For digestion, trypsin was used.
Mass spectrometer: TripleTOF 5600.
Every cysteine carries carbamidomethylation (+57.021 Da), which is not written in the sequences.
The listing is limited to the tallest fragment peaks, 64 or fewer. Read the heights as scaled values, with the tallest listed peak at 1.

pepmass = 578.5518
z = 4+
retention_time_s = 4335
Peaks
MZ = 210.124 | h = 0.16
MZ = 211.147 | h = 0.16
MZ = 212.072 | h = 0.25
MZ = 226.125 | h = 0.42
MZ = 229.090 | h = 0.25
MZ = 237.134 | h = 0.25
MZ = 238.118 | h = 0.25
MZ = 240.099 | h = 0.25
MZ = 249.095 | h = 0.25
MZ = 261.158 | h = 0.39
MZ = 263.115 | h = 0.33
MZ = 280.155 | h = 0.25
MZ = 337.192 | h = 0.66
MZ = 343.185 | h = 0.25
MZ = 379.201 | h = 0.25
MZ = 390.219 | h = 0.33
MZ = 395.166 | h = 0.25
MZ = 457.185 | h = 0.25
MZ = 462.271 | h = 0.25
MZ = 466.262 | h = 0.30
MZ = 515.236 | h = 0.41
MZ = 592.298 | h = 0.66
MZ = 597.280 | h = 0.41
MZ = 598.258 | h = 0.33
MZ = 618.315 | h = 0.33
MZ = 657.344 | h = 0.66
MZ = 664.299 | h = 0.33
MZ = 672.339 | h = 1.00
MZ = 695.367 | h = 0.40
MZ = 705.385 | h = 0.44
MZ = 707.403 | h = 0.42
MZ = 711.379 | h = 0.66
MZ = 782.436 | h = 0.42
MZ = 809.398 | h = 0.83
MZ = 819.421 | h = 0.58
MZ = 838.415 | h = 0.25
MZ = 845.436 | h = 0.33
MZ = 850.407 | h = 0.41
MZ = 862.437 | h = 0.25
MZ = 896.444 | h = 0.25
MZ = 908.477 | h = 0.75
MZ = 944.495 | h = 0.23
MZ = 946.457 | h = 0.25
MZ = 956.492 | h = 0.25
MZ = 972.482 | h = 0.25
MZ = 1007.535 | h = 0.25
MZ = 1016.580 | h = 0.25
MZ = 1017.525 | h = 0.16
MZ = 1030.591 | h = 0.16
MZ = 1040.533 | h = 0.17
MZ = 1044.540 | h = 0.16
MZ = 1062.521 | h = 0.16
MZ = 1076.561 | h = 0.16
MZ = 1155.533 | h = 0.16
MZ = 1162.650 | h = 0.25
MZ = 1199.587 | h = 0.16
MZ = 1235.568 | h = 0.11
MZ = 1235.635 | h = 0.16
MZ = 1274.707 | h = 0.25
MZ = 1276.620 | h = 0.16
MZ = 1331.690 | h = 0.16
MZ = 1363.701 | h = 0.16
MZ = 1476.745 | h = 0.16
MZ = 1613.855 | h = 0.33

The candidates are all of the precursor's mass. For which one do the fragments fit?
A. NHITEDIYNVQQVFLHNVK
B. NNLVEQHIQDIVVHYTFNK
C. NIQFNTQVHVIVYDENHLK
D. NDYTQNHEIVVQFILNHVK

It is B, NNLVEQHIQDIVVHYTFNK.

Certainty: 0.99
Annotated peaks: 229.090 (b(2)) | 261.158 (y(2)) | 395.166 (int(EQH)) | 618.315 (y(10)²⁺) | 657.344 (y(16)³⁺) | 672.339 (y(5)) | 809.398 (y(6)) | 862.437 (y(14)-H2O²⁺) | 908.477 (y(7)) | 1007.535 (y(8)) | 1017.525 (b(17)-NH3²⁺) | 1076.561 (b(9)) | 1235.635 (y(10)) | 1363.701 (y(11)) | 1613.855 (y(13))